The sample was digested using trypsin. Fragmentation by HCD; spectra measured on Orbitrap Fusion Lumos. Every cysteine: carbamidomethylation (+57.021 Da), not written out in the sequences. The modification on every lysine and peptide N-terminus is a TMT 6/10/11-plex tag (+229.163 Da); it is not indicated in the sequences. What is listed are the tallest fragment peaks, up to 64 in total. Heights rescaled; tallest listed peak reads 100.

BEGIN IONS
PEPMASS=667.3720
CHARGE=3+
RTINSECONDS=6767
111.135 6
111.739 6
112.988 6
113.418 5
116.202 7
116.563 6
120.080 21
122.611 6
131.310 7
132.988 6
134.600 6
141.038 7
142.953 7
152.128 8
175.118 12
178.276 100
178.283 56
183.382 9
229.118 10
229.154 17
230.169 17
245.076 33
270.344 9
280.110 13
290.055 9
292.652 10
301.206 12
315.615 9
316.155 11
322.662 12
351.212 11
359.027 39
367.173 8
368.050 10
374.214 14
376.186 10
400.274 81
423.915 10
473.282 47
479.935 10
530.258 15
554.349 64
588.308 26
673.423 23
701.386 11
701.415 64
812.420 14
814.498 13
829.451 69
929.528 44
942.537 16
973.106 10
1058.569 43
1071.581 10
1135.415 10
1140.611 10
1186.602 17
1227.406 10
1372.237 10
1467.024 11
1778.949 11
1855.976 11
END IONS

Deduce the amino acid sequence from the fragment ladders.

Given a precursor m/z of 667.3720 and a charge of 3+, the neutral mass equals 1999.094 Da.

y series (read from the C-terminus; start 19.018, water plus a proton):
y1 175.118: +156.100 = R
y3 374.214: +199.096 = maybe A + Q; order not shown
y4 473.282: +99.068 = V
y5 588.308: +115.026 = D
y6 701.386: +113.078 = L/I
y7 829.451: +128.065 = Q
y8 942.537: +113.086 = L/I
y9 1071.581: +129.044 = E
y10 1186.602: +115.021 = D
Last y ion to MH+: 813.50 = an unassigned stretch

b ions in order from the N-terminus, measured from a proton (1.007):
b1 301.206: +300.199 = A with the terminal +229.16
b2 400.274: +99.068 = V
b4 554.349: +154.075 = maybe G + P; order not shown
b5 701.415: +147.066 = F
b6 814.498: +113.083 = L/I
b7 929.528: +115.030 = D
b8 1058.569: +129.041 = E

Partial sequence: AV[154.075 Da]FLDELQLDV[199.096 Da]R. L stands for leucine or isoleucine, which have the same mass.

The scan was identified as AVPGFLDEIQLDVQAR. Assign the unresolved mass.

154.075: PG, 154.074 by calculation
199.096: QA, 199.096 by calculation
Whole peptide: calculated 1999.094 Da, measured 1999.094.

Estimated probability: 99%
Fragment annotation: 400.274 = b2, 829.451 = y7, 701.415 = b5, 554.349 = b4, 473.282 = y4, 929.528 = b7, 1058.569 = b8, 245.076 = int(DE), 588.308 = y5, 673.423 = a5, 120.080 = imm. F, 1186.602 = y10, 230.169 = whole tag, 942.537 = y8, 530.258 = int(PGFLD), 812.420 = y7-NH3, 374.214 = y3, 814.498 = b6, 301.206 = b1, 175.118 = y1, 701.386 = y6, 1071.581 = y9, 376.186 = int(FLD), 229.118 = int(LD)